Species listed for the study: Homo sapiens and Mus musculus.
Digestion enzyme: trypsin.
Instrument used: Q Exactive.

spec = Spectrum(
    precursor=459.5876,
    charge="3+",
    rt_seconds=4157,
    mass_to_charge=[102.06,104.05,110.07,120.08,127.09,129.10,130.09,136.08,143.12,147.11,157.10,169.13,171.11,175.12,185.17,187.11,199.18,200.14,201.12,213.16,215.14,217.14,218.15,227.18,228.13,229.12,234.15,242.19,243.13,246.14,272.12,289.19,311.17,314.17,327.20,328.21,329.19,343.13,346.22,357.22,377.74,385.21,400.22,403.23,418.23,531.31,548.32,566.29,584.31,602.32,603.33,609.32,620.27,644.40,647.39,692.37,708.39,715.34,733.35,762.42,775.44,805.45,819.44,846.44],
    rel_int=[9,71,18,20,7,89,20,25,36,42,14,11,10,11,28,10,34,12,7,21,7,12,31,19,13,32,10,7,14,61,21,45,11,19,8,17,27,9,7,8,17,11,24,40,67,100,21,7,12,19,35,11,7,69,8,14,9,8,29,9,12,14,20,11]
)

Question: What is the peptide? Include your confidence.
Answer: LKDGSTMLIEAAK (firm, 99%)

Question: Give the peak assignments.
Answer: 102.06 -> immonium E | 104.05 -> immonium M | 129.10 -> y1-H2O | 130.09 -> y1-NH3 | 147.11 -> y1 | 199.18 -> int. LI-CO | 200.14 -> y2-H2O | 201.12 -> y2-NH3 | 215.14 -> int. IE-CO | 218.15 -> y2 | 227.18 -> int. LI | 242.19 -> b2 | 243.13 -> int. IE | 272.12 -> int. EAA | 289.19 -> y3 | 314.17 -> int. IEA | 357.22 -> b3 | 385.21 -> int. IEAA | 400.22 -> y4-H2O | 418.23 -> y4 | 531.31 -> y5 | 584.31 -> b6-H2O | 602.32 -> b6 | 644.40 -> y6 | 715.34 -> b7-H2O | 733.35 -> b7 | 775.44 -> y7 | 846.44 -> b8

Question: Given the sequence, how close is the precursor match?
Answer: That is an error of +2.1 ppm, since the calculated m/z is 459.5866.

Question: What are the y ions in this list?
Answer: y1, y2, y3, y4, y5, y6 and y7.